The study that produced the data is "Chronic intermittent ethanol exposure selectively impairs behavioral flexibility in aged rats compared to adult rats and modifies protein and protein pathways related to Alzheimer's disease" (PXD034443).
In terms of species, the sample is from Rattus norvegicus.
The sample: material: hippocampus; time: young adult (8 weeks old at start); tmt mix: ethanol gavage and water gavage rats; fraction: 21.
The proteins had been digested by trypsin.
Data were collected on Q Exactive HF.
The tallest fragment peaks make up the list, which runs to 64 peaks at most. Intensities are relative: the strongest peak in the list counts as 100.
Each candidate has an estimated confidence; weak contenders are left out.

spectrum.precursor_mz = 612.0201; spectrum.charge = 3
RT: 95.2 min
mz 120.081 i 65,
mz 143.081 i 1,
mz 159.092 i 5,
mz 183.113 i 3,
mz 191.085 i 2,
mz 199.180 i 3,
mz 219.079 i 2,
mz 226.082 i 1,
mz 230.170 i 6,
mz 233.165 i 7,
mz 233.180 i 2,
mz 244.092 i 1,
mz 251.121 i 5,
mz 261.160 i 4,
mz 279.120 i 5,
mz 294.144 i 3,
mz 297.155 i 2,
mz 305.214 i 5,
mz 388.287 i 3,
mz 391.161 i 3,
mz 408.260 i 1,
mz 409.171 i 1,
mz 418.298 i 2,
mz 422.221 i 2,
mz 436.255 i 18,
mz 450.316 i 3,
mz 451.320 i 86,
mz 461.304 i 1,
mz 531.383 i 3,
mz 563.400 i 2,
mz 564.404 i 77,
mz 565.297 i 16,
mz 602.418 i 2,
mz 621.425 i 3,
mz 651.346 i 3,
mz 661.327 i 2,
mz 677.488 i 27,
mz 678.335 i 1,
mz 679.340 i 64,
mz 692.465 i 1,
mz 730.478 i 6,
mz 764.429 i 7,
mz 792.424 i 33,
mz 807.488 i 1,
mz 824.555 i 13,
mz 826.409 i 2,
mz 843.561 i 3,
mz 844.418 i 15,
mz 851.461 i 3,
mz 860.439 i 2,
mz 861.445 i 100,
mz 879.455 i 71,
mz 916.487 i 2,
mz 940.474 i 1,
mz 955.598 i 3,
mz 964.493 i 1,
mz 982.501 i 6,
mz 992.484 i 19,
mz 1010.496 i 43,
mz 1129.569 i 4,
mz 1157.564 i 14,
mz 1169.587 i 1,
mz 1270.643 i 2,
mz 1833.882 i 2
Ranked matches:
  [TMTpro]-MENLSMFLIK[TMTpro]	99%
Formula: C71[13C]14H142N14[15N]4O21S2
Theoretical neutral mass: 1833.0389 Da
Intensity explained: 87%
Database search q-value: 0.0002
Protein match: Protein TANC2 (Tanc2, F1LTE0)
Residues: 745-754
Order not fixed by the main ion series: none
Peak assignments: 120.08 (immonium F), 191.09 (SM-CO internal), 219.08 (SM internal), 226.08 (EN-H2O internal), 233.17 (FL-CO internal), 244.09 (EN internal), 261.16 (FL internal), 305.21 (intact tag), 408.26 (a1), 436.26 (b1), 451.32 (y1), 564.40 (y2), 565.30 (b2), 651.35 (a3), 661.33 (b3-H2O), 677.49 (y3), 679.34 (b3), 764.43 (a4), 792.42 (b4), 824.56 (y4), 851.46 (a5), 861.45 (b5-H2O), 879.46 (b5), 955.60 (y5), 982.50 (a6), 992.48 (b6-H2O), 1010.50 (b6), 1129.57 (a7), 1157.56 (b7), 1270.64 (b8)
Likely interfering peptide: [TMTpro]-IIAQLWDAGIK[TMTpro] [z=3] - 531.38 (b2), 602.42 (b3), 621.43 (y3), 692.47 (y4), 730.48 (b4), 807.49 (y5), 843.56 (b5)